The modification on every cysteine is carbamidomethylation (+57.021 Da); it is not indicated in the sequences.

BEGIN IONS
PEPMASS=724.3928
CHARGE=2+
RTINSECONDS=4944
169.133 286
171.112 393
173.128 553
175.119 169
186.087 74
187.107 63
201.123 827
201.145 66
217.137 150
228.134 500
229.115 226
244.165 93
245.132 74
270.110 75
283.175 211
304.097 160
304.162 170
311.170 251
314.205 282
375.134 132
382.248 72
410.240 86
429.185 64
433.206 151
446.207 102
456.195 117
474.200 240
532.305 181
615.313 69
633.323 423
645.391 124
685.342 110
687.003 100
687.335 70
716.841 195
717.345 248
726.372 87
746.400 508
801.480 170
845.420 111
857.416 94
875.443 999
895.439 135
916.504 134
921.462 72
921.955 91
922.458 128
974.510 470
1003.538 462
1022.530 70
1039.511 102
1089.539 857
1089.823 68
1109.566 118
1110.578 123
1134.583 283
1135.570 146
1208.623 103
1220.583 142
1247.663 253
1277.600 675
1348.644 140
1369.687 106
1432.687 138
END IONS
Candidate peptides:
1. TVLMSDGVLSQAVK (almost certain, 99%)
Mods: none
Chemical formula: C62H110N16O21S
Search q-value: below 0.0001
Neutral mass: 1446.771 Da
Fragment ions: 173.128 (a2), 201.123 (b2), 314.205 (b3), 532.305 (y5), 645.391 (y6), 801.480 (y8), 916.504 (y9), 1003.538 (y10), 1134.583 (y11), 1247.663 (y12)
Probably co-isolated: VAGMDVELTVEER (2+), giving 171.112 (b2), 175.119 (y1), 228.134 (b3), 304.162 (y2), 433.206 (y3), 474.200 (b5), 633.323 (y5), 746.400 (y6), 875.443 (y7), 974.510 (y8), 1089.539 (y9), 1220.583 (y10), 1277.600 (y11), 1348.644 (y12)

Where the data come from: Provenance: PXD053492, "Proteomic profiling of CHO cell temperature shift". organism=Cricetulus griseus. Sample conditions: strain: CHO-K1 (monoclonal antibody producing); material: cells; medium: SFM-II; treatment: 37 °C (no shift). Proteins were digested with trypsin. Instrument used: Orbitrap Eclipse. Fragmentation used: HCD.